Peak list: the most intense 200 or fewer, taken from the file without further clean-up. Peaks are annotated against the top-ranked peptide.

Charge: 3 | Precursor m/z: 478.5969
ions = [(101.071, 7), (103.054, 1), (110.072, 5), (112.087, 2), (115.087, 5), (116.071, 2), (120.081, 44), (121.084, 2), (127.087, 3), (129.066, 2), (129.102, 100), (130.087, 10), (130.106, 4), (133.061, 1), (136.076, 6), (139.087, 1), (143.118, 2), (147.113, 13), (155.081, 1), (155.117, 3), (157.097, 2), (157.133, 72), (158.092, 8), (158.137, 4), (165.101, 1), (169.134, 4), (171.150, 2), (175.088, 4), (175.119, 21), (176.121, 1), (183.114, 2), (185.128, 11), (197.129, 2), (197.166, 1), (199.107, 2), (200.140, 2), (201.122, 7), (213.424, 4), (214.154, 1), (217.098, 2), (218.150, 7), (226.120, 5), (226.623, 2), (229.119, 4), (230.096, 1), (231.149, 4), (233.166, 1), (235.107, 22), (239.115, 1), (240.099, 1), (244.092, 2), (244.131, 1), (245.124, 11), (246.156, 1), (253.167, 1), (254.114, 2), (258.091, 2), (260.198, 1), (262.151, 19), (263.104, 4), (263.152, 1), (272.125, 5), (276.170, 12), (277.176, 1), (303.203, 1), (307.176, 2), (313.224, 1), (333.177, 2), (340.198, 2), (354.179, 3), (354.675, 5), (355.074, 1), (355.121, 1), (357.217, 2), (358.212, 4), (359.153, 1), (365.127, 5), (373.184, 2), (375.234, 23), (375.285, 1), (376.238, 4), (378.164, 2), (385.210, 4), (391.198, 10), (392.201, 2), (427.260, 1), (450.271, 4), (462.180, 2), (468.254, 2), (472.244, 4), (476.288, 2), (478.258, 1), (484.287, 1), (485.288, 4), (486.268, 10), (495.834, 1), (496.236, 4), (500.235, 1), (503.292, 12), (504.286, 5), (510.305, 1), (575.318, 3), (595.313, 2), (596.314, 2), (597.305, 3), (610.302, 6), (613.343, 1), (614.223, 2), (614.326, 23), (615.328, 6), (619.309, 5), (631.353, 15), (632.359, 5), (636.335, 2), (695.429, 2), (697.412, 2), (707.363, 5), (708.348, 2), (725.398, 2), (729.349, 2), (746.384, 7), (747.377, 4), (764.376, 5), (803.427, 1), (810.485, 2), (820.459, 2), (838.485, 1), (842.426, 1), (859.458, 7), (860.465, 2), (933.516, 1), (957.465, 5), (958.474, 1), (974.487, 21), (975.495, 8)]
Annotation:
- y1 +R, 175.119
- y2 +S, 262.151
- y3 +L, 375.234
- y4 +Q, 503.292
- y5 +Q, 631.353
- y6 +D, 746.384
- y7 +I, 859.458
- y8 +D, 974.487
- b2 +AI, 185.128
- b5 +FKD, 575.318
- b7 +ID, 803.427
- y1-NH3, 158.092
- y2-NH3, 245.124
- y3-NH3, 358.212
- y4-H2O, 485.288
- y4-NH3, 486.268
- y5-H2O, 613.343
- y5-NH3, 614.326
- y5-H2O 2+, 307.176
- y6-NH3, 729.349
- y8-NH3, 957.465
- a2, 157.133
- int(LS-H2O), 183.114
- int(LS), 201.122
- int(DI), 229.119
- int(DQ), 244.092
- int(FK), 276.170
- int(FKD), 391.198
- imm Q, 101.071
- imm R-NH3, 112.087
- imm F, 120.081
- imm F iso1, 121.084
- a2 iso1, 158.137
- y1 iso1, 176.121
- y2 iso1, 263.152
- int(FK) iso1, 277.176
- y3 iso1, 376.238
- int(FKD) iso1, 392.201
- y5-NH3 iso1, 615.328
- y5 iso1, 632.359
- y7 iso1, 860.465
- y8-NH3 iso1, 958.474
- y8 iso1, 975.495
Candidate peptides:
1) AIFKDIDQQLSR | 0.99
Backbone bonds with an ion: 9 of 11; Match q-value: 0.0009

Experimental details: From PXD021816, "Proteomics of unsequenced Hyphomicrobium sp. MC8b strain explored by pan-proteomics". Taxon: Hyphomicrobium sp. MC8b. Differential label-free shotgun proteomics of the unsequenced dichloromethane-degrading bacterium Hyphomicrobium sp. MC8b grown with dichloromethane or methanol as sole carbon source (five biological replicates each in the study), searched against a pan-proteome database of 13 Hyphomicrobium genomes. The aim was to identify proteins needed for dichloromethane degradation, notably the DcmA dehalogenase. Sample details: strain: MC8b; material: cells; medium: mineral minimal medium; time: exponential phase; genome: PRJEB40967. Protein cleavage by trypsin. Instrument of acquisition: Q Exactive HF.